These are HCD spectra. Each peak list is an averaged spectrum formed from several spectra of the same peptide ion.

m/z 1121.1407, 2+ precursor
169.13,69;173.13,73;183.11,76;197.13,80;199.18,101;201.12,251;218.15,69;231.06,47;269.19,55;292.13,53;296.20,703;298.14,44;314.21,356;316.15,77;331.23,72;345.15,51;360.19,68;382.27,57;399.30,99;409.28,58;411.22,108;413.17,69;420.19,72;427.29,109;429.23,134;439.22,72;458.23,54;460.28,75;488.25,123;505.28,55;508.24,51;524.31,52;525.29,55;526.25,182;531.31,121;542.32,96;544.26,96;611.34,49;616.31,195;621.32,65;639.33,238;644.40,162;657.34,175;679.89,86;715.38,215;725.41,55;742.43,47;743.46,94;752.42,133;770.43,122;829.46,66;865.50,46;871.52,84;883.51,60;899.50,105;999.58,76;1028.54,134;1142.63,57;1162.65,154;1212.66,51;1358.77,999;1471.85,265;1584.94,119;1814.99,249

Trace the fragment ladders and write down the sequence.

The precursor is at m/z 1121.1407, its charge is 2+, and its neutral mass is 2240.267 Da.

y ions read from the C-terminal end; the starting point is water plus a proton (19.018):
y2 218.15: +199.13 = tentatively A + K, order unknown
y3 331.23: +113.08 = L/I
y4 460.28: +129.05 = E
y5 531.31: +71.03 = A
y6 644.40: +113.09 = L/I
y7 743.46: +99.06 = V
y8 871.52: +128.06 = Q
y9 999.58: +128.06 = Q
y10 1162.65: +163.07 = Y
y12 1358.77: +196.12 = tentatively P + V, order unknown
y13 1471.85: +113.08 = L/I
y14 1584.94: +113.09 = L/I
y16 1814.99: +230.05 = possibly D + D
Subtracting the last y ion from MH+: 426.28 = a stretch that the mass alone does not identify

b ladder as read from the N-terminus, with a proton (1.007) as the base:
b2 201.12: +200.11 = tentatively L/I + S, or T + V, order unknown
b3 314.21: +113.09 = L/I
b4 427.29: +113.08 = L/I
b5 542.32: +115.03 = possibly D
b6 657.34: +115.02 = D
b7 770.43: +113.09 = L/I
b8 883.51: +113.08 = L/I

What the steps support is [200.11]LL[115.03]DLL[196.12]YQQVLAEL[199.13]; they leave the rest open. L = Leu or Ile.

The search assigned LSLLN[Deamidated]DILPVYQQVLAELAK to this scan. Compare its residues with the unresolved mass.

200.11 = LS (calculated 200.116)
115.03 = N[Deamidated] (calculated 115.027)
196.12 = PV (calculated 196.121)
199.13 = AK (calculated 199.132)
The whole peptide comes to 2240.267 Da, against 2240.267 measured.

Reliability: 99%
Annotation: 169.13 -> PV-CO internal, 173.13 -> a2, 183.11 -> b2-H2O, 197.13 -> PV internal, 201.12 -> b2, 218.15 -> y2, 231.06 -> N[Deamidated]D internal, 292.13 -> YQ internal, 296.20 -> b3-H2O, 314.21 -> b3, 331.23 -> y3, 360.19 -> PVY internal, 399.30 -> a4, 409.28 -> b4-H2O, 420.19 -> YQQ internal, 427.29 -> b4, 429.23 -> SLLN[Deamidated] internal, 460.28 -> y4, 488.25 -> PVYQ internal, 524.31 -> b5-H2O, 525.29 -> b5-NH3, 531.31 -> y5, 542.32 -> b5, 616.31 -> PVYQQ internal, 639.33 -> b6-H2O, 644.40 -> y6, 657.34 -> b6, 679.89 -> y12++, 715.38 -> PVYQQV internal, 742.43 -> a7, 743.46 -> y7, 752.42 -> b7-H2O, 770.43 -> b7, 865.50 -> b8-H2O, 871.52 -> y8, 883.51 -> b8, 999.58 -> y9, 1162.65 -> y10, 1358.77 -> y12, 1471.85 -> y13, 1584.94 -> y14, 1814.99 -> y16